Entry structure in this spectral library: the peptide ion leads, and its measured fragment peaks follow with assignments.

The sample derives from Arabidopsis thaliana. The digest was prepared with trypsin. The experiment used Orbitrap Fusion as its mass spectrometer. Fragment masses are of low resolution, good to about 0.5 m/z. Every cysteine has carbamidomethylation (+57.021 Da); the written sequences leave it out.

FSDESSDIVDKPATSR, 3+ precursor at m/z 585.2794
120.28	28	?
129.04	17	?
147.08	10	?
159.05	9	?
162.07	16	?
175.18	13	y1
186.09	9	?
207.14	34	a2
217.16	14	b2-H2O
226.10	22	?
227.19	9	?
229.05	17	?
235.14	17	b2
244.22	16	y2-H2O
253.71	10	?
275.04	13	?
286.03	14	?
290.08	18	?
314.13	12	?
316.27	17	?
330.16	10	?
332.00	12	?
376.25	9	?
383.16	10	?
385.29	9	?
393.25	10	?
400.38	9	?
403.21	11	?
419.18	10	?
442.26	9	?
451.24	10	a4
456.28	10	?
471.04	18	?
475.33	13	?
487.29	9	?
512.98	14	?
514.32	54	y5-NH3
515.17	9	y5-NH3 isotope
516.04	9	?
520.39	13	?
526.37	9	?
531.31	82	y5
532.30	23	y5 isotope
534.31	13	?
535.77	15	?
536.98	12	?
548.56	9	?
549.30	11	?
551.51	18	y10++
553.54	13	?
554.87	10	?
556.03	9	?
557.36	26	?
558.44	10	?
567.34	21	?
568.31	11	?
569.11	9	?
570.28	10	?
577.10	11	?
594.79	21	y11++
595.50	15	?
619.47	18	?
621.20	13	?
629.31	9	?
638.81	27	y12++
659.40	55	y6
660.30	18	y6 isotope
694.30	14	?
702.91	19	y13++
706.85	14	?
743.13	9	?
744.30	9	?
751.43	20	?
753.47	9	?
760.54	91	y14++
774.50	87	y7
775.38	37	y7 isotope
786.68	14	?
792.32	11	?
795.50	11	?
804.07	100	y15++
804.89	13	?
833.39	13	?
853.46	9	?
863.66	13	?
873.50	84	y8
874.65	31	y8 isotope
875.59	10	?
883.50	10	?
885.46	9	?
923.33	11	?
926.46	11	?
970.08	10	?
986.67	43	y9
987.68	21	y9 isotope
1101.63	20	y10
1102.70	10	y10 isotope
1188.62	14	y11
1189.57	10	y11 isotope
1276.18	13	?
Probability: 99%

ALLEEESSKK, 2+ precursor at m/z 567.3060
129.13	16	y1-H2O
130.12	7	?
147.13	7	y1
157.05	41	a2
170.95	4	?
175.20	5	?
185.06	35	b2
186.04	5	?
187.13	5	?
199.12	10	?
215.15	9	?
216.10	4	?
217.16	4	?
243.24	12	?
258.95	7	?
275.15	8	y2
280.17	6	b3-H2O
286.38	5	?
289.31	4	?
298.21	10	b3
304.19	33	?
305.25	4	?
310.38	5	?
344.86	4	?
362.12	5	?
369.49	4	?
372.19	8	?
379.17	5	?
389.17	4	?
409.91	5	?
411.13	5	?
418.26	4	?
419.93	4	?
428.31	4	?
435.09	6	?
436.09	6	?
438.21	4	?
449.29	18	y4
457.49	8	?
473.39	5	?
475.41	21	y8++
493.58	8	?
494.56	6	?
496.40	4	?
503.12	10	?
511.12	6	?
512.51	6	?
515.42	5	?
522.90	6	?
531.98	10	y9++
535.80	11	?
544.32	4	?
545.53	4	?
549.61	8	?
550.52	5	?
551.99	4	?
558.34	8	precursor-H2O++
559.22	5	?
570.50	5	?
575.20	4	?
578.44	17	y5
579.41	8	y5 isotope
617.35	5	?
644.34	9	?
649.70	4	?
653.49	4	?
655.62	6	?
657.33	5	a6
659.98	4	?
668.12	4	?
675.35	4	?
689.34	9	y6-H2O
690.42	9	y6-NH3
701.42	4	?
703.14	4	?
707.34	55	y6
708.37	19	y6 isotope
729.37	7	?
745.50	7	?
757.55	5	?
758.30	12	?
768.01	4	?
772.43	4	b7
803.24	4	?
804.36	4	?
812.48	4	?
813.39	6	?
818.44	21	y7-H2O
819.59	6	y7-H2O isotope
830.29	37	?
831.27	7	?
836.45	74	y7
837.42	34	y7 isotope
913.71	10	?
916.58	4	?
932.47	5	y8-NH3
949.46	100	y8
950.50	46	y8 isotope
951.48	5	?
1111.53	7	?
Probability: 99%

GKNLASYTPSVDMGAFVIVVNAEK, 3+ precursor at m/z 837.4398
185.00	11	?
262.09	13	?
266.17	10	?
352.12	11	?
375.13	11	?
399.24	36	?
413.25	12	b4
443.89	13	?
461.22	29	y4
498.39	14	?
500.32	10	?
514.37	10	?
531.40	11	?
551.34	12	?
560.29	44	y5
561.16	15	y5 isotope
587.12	13	?
588.07	11	?
599.36	10	?
639.50	12	y12++
645.27	16	?
659.41	56	y6
660.58	13	y6 isotope
662.45	11	?
663.31	15	?
664.32	20	?
666.26	12	?
688.49	14	?
702.36	14	?
715.20	14	?
716.24	15	?
722.61	16	?
725.38	10	?
729.55	13	?
732.70	14	?
734.44	15	b7
735.32	11	?
737.82	19	?
747.32	13	?
759.54	12	?
772.51	100	y7
773.52	31	y7 isotope
774.50	14	?
779.35	26	?
780.43	33	?
781.50	38	?
782.34	14	?
783.39	11	?
787.38	12	?
800.47	11	?
806.55	12	?
817.45	19	b8-H2O
818.43	16	?
825.57	14	?
826.71	13	?
835.44	28	b8
860.61	15	?
861.60	14	?
871.49	57	y8
872.58	20	y8 isotope
877.39	12	?
878.41	38	?
879.47	14	?
895.39	10	?
900.76	22	?
947.04	14	?
952.38	14	?
953.35	16	?
954.41	10	?
958.30	17	?
972.67	13	?
991.51	15	a10
992.53	10	?
996.57	10	?
997.62	10	?
1000.50	14	?
1001.67	16	?
1002.67	12	?
1009.72	41	?
1010.71	47	?
1011.75	15	?
1018.59	51	y9
1019.66	32	y9 isotope
1020.70	10	?
1067.70	14	?
1084.63	11	?
1089.72	17	y10
1100.61	13	b11-H2O
1105.93	13	?
1109.67	10	?
1111.60	17	?
1112.59	10	?
1120.57	10	?
1146.63	44	y11
1147.67	20	y11 isotope
1177.81	10	?
1199.15	17	?
1204.73	11	?
1215.67	11	?
1233.61	13	b12
Probability: 99%

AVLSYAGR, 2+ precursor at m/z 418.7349
129.14	5	?
130.18	4	?
136.01	18	immonium Y
136.97	2	?
143.08	65	a2
144.14	4	?
147.17	3	?
149.01	8	?
157.15	3	?
157.96	11	?
171.10	27	b2
172.15	5	?
173.17	13	?
175.07	23	y1
183.12	2	?
184.98	3	?
200.25	2	?
201.11	7	?
211.22	2	?
212.61	2	?
215.13	8	y2-NH3
217.08	6	?
223.09	6	?
230.99	2	?
232.13	4	y2
233.42	4	?
235.17	7	?
239.08	3	?
241.06	2	?
245.09	2	?
249.22	2	?
251.15	8	?
252.19	2	?
256.21	2	?
258.28	2	?
261.06	2	?
268.13	4	?
269.11	2	?
271.13	4	?
284.14	3	b3
286.12	15	y3-NH3
287.19	2	?
288.25	3	?
289.30	3	?
302.02	2	?
303.10	14	y3
304.29	3	?
322.30	3	?
323.07	3	?
330.25	2	?
332.12	2	?
341.35	3	?
342.24	2	?
343.69	2	?
346.08	9	?
347.12	3	?
352.31	2	?
355.21	3	?
364.33	3	?
365.30	2	?
369.31	3	?
370.35	3	?
373.18	5	?
374.17	2	?
379.41	3	?
383.34	2	?
384.32	2	?
391.20	2	?
400.36	4	?
401.14	4	?
402.21	4	?
407.17	2	?
447.96	2	?
449.19	2	y4-NH3
464.05	2	?
466.21	32	y4
467.26	10	y4 isotope
480.44	2	?
482.91	2	?
497.34	4	?
518.23	3	?
523.38	3	?
532.31	2	?
533.42	2	?
535.23	6	y5-H2O
536.39	5	?
537.29	2	?
543.43	2	?
553.25	100	y5
554.27	22	y5 isotope
563.25	5	?
564.19	2	?
565.51	3	?
617.50	2	?
631.25	3	?
648.39	6	?
649.38	9	y6-NH3
666.33	96	y6
667.26	34	y6 isotope
765.45	2	?
Probability: 99%

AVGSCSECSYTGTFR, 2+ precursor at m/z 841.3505
143.08	21	a2
175.07	10	y1
227.73	9	?
287.01	14	?
301.08	9	?
302.14	12	?
315.61	9	?
322.16	12	y2
332.24	11	?
394.26	10	?
395.37	15	?
399.43	9	?
417.95	14	?
450.49	9	?
459.82	10	?
475.03	10	?
477.21	15	?
480.32	10	y4
484.29	61	?
505.04	11	?
513.39	12	?
525.17	12	?
526.90	17	?
581.47	25	y5
582.28	16	?
585.17	14	?
595.35	9	?
597.10	30	?
607.24	11	?
608.62	9	?
619.27	9	?
631.53	12	?
635.45	16	?
636.40	18	?
647.49	9	?
653.15	12	?
671.28	12	?
676.20	12	?
682.34	11	?
684.46	15	y11++
687.43	13	?
696.35	11	?
711.33	9	?
712.04	40	?
713.22	100	?
717.67	11	?
729.64	13	?
731.74	10	?
739.47	12	?
744.59	19	y6
745.55	13	?
748.44	68	?
750.31	9	?
755.36	10	?
758.66	44	?
760.33	18	?
761.92	42	?
774.55	11	?
781.37	18	?
801.51	12	?
806.53	11	?
812.30	15	?
813.44	29	y7-H2O
814.63	23	?
824.40	11	?
830.20	16	?
831.49	46	y7
832.39	19	?
882.44	13	?
926.01	10	?
944.55	10	?
978.30	9	?
991.50	60	y8
992.56	19	y8 isotope
993.45	24	?
1010.86	11	?
1019.50	10	?
1049.52	15	?
1052.45	12	?
1056.25	11	?
1120.56	37	y9
1121.45	10	y9 isotope
1122.44	10	?
1123.87	9	?
1146.57	9	?
1160.53	9	?
1169.05	9	?
1180.55	9	?
1184.57	10	b11-H2O
1185.63	12	?
1189.55	13	y10-H2O
1196.52	17	?
1207.49	30	y10
1208.49	41	?
1210.56	9	?
1334.59	9	?
1367.65	12	y11
1368.65	15	?
1512.00	19	?
1512.69	22	?
Probability: 99%

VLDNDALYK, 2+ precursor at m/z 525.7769
129.07	8	y1-H2O
130.06	5	?
136.09	6	immonium Y
147.13	8	y1
175.14	3	?
183.17	3	?
185.07	56	a2
186.10	4	?
201.13	4	?
213.15	13	b2
229.21	3	?
230.12	4	?
248.11	2	?
249.06	4	?
251.18	3	?
292.26	4	?
301.22	7	?
310.22	27	y2 or b3-H2O
311.18	5	?
314.49	7	?
327.17	3	?
328.11	3	?
329.06	4	?
343.12	2	?
345.06	14	?
353.21	2	?
358.32	6	?
371.19	3	?
388.25	3	?
398.24	2	?
399.11	12	?
400.23	3	?
405.20	2	y3-H2O
413.23	4	?
414.16	4	?
415.30	3	?
416.15	34	?
417.18	6	?
421.45	3	?
422.43	2	?
423.24	15	y3
424.17	3	?
426.25	2	?
439.87	12	?
463.22	2	?
466.34	3	?
474.37	3	?
476.58	4	?
483.24	3	?
484.21	5	?
485.39	3	?
494.28	18	y4
495.29	6	y4 isotope
501.28	6	?
502.11	2	?
508.25	4	?
510.42	6	?
511.31	6	?
512.24	10	?
513.24	2	?
515.71	2	?
516.39	3	?
517.23	4	?
518.40	3	?
529.19	17	a5
530.12	7	?
534.36	2	?
576.98	3	?
585.36	2	?
603.39	2	?
609.31	7	y5
610.29	2	?
625.38	3	?
628.40	4	?
629.38	3	?
642.34	6	?
647.33	3	?
675.23	3	?
692.33	4	?
693.40	2	?
706.35	2	y6-NH3
707.42	2	?
715.46	4	?
716.41	3	?
723.32	21	y6
724.32	8	?
774.45	7	?
775.39	3	?
820.40	4	y7-H2O
821.37	8	y7-NH3
822.39	4	y7-NH3 isotope
838.40	100	y7
839.38	40	y7 isotope
840.26	3	?
849.45	3	?
903.48	3	?
904.42	2	?
933.51	3	?
951.43	42	y8
952.43	20	y8 isotope
Probability: 99%